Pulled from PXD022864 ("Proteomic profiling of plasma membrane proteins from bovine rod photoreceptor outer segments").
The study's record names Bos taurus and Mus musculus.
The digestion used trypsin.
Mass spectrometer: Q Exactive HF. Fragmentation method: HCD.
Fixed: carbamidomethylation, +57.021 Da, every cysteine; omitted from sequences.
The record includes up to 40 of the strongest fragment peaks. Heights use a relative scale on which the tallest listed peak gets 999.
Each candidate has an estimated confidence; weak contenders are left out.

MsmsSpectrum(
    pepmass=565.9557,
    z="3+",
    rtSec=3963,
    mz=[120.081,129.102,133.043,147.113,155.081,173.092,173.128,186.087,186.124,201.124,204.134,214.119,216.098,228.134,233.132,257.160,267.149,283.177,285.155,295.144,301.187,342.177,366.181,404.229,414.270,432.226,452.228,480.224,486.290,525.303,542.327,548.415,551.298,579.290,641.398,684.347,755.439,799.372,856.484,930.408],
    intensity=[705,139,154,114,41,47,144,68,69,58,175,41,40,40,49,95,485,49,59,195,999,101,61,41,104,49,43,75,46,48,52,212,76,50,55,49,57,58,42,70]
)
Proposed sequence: FFAGGVCTTNVQIPGK
Chance of being right: 0.99
Calculated mass: 1694.8450 Da | Precursor mass error: +0.1 ppm | Explained intensity: 82% | Backbone bonds with an ion: 12 of 15 | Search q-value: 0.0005 | Protein match: Retinol dehydrogenase 12 (Rdh12, Q8BYK4)
Peak annotations: {"y1": 147.113, "y2": 204.134, "y3": 301.187, "y4": 414.270, "y5": 542.327, "y6": 641.398, "y7": 755.439, "y8": 856.484, "b2": 295.144, "b3": 366.181, "b5": 480.224, "b6": 579.290, "y1-H2O": 129.102, "y2-H2O": 186.124, "y3-H2O": 283.177, "y5-NH3": 525.303, "a2": 267.149, "a5": 452.228, "a6": 551.298, "internal PG": 155.081, "internal AGG": 186.087, "internal NV": 214.119, "internal TN": 216.098, "internal VQ": 228.134, "internal AGGV": 285.155, "internal NVQ": 342.177, "imm F": 120.081, "imm C(cam)": 133.043}